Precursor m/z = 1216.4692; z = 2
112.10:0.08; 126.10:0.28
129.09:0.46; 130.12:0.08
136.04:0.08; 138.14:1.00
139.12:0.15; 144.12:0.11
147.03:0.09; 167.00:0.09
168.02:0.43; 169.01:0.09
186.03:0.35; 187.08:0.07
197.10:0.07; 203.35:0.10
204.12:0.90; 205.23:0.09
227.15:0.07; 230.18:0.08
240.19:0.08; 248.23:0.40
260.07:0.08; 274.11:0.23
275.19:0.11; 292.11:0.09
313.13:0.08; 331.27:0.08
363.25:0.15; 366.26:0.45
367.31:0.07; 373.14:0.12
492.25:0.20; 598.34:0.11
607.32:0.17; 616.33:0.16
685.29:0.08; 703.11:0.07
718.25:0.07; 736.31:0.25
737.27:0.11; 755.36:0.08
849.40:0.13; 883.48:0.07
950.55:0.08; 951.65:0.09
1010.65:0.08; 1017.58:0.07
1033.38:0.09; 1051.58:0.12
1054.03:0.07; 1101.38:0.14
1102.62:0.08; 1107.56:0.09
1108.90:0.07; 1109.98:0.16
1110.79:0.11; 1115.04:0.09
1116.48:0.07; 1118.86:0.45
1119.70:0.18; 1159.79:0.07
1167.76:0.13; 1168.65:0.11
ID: SDGVKESS[+79.9663]ES[+79.9663]TNTTIEDEDTK [very low, 20%] or SDGVKES[+79.9663]S[+79.9663]ESTNTTIEDEDTK [very low, 15%] or SDGVKESS[+79.9663]EST[+79.9663]NTTIEDEDTK [very low, 15%] or SDGVKES[+79.9663]SES[+79.9663]TNTTIEDEDTK [very low, 10%]
Observed mass: 2430.924 Da
Peak labels, taking the likeliest candidate: 129.09 y1-H2O, 147.03 y1, 230.18 y2-H2O, 248.23 y2, 260.07 b3, 331.27 a4, 363.25 y3, 492.25 y4, 598.34 b6-H2O, 607.32 y5, 616.33 b6, 685.29 b7-H2O, 718.25 y6-H2O, 736.31 y6, 737.27 y6 iso1, 849.40 y7, 950.55 y8, 1051.58 y9, 1167.76 parent-H3PO4++

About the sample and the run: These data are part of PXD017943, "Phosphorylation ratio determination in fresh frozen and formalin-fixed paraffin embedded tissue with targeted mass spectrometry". The sample was prepared from Homo sapiens. Recorded for this sample: material: fresh frozen brain tissue; clinical group: normal brain. Mass spectrometer: Orbitrap Fusion Lumos. Fragment tolerance: 0.5 m/z.